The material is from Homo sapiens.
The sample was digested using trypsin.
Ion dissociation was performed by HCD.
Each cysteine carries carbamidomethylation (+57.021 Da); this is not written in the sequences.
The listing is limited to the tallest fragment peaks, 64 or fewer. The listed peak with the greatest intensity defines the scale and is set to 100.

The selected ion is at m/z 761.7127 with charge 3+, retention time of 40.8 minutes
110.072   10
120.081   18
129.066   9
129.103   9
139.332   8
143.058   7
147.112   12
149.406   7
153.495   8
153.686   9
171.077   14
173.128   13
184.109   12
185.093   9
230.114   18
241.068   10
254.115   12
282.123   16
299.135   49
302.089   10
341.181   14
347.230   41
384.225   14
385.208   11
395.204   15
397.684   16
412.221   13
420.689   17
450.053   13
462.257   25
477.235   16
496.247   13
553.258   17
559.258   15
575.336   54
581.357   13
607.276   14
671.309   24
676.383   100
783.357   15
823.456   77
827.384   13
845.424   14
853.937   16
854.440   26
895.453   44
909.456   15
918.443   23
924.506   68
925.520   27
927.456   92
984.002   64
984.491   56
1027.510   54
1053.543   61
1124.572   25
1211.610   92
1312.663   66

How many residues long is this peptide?
22 amino acid residues.

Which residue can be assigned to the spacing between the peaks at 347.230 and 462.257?
The distance between the peaks is 115.027, which fits the residue mass of aspartate (D), 115.027.

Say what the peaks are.
  147.112 y1 +K
  347.230 y3 +SL
  462.257 y4 +D
  575.336 y5 +L
  676.383 y6 +T
  823.456 y7 +F
  924.506 y8 +T
  1053.543 y9 +E
  1124.572 y10 +A
  1211.610 y11 +S
  1312.663 y12 +T
  853.937 y16^2
  927.456 y17^2 +M(ox)
  984.002 y18^2 +I
  1027.510 y19^2 +S
  129.066 b2 +AG
  230.114 b3 +T
  129.103 y1-H2O
  845.424 y16-NH3^2
  895.453 y17-CH4SO^2
  918.443 y17-H2O^2
  299.135 b4-H2O
  412.221 b5-H2O
  559.258 b6-H2O
  420.689 b9-H2O^2
  477.235 b10-H2O^2
  671.309 b14-H2O^2
  395.204 int GSHL
  110.072 Imm-H
  120.081 Imm-F
  854.440 y16^2 M+1

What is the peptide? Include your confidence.
1. AGTSIM(ox)GSHLTSAETFTLDSLK	0.99

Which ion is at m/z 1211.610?
Ion: y11. m/z: 1211.610. Corresponds to the last 11 residues (SAETFTLDSLK), charge 1+.

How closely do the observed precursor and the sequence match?
m/z (calc) = 761.7106; error = +2.7 ppm.

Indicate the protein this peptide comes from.
Protein FAM135B (FAM135B, Q49AJ0), residues 1005 to 1026.

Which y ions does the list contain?
y1, y3, y4, y5, y6, y7, y8, y9, y10, y11, y12, y16, y17, y18 and y19.